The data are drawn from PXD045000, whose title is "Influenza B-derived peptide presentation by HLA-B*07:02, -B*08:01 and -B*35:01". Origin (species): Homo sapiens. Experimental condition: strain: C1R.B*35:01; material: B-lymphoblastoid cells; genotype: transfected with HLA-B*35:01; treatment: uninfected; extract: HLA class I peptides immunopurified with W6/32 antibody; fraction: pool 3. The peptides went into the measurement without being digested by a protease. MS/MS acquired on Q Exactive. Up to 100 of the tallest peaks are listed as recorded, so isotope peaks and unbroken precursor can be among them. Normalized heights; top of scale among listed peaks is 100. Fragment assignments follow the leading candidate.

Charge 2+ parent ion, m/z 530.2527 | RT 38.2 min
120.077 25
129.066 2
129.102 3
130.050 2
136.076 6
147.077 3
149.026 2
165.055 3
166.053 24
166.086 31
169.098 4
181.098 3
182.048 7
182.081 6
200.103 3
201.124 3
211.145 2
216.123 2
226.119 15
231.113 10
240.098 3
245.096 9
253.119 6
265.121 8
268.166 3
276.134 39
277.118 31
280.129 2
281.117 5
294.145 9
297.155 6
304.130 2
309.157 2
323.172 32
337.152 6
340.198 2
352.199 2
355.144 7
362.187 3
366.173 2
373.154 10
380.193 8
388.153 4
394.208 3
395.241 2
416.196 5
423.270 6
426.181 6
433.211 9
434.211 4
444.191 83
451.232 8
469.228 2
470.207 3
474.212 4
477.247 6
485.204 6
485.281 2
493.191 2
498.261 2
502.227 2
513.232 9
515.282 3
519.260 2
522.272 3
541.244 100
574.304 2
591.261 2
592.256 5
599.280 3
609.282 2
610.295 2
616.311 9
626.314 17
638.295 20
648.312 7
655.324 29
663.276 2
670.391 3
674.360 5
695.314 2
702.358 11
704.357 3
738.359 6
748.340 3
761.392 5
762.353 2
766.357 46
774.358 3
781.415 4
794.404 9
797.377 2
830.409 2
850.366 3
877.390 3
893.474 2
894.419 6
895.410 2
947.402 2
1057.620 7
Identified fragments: 166.086 y1 | 294.145 y2 | 519.260 y4 | 616.311 y5 | 245.096 b2 | 373.154 b3 | 444.191 b4 | 541.244 b5 | 638.295 b6 | 766.357 b7 | 894.419 b8 | 276.134 y2-18 | 277.118 y2-17 | 502.227 y4-17 | 599.280 y5-17 | 181.098 b2-64 | 309.157 b3-64 | 355.144 b3-18 | 380.193 b4-64 | 426.181 b4-18 | 477.247 b5-64 | 702.358 b7-64 | 748.340 b7-18 | 877.390 b8-17 | 416.196 a4 | 738.359 a7 | 169.098 int AP | 200.103 int QA | 226.119 int PQ | 297.155 int PQA | 323.172 int PPQ | 394.208 int PQAP | 451.232 int PPQQ
Peptide call: M(ox)PQAPPQQF
Reliability: 0.99
Modified residues: oxidation on M1 | Elemental formula: C47H70N12O14S | Calculated monoisotopic mass: 1058.4855 Da | Share of listed intensity explained: 61% | Bond coverage: 7 of 8 | Stretches of unproven order: M1-P2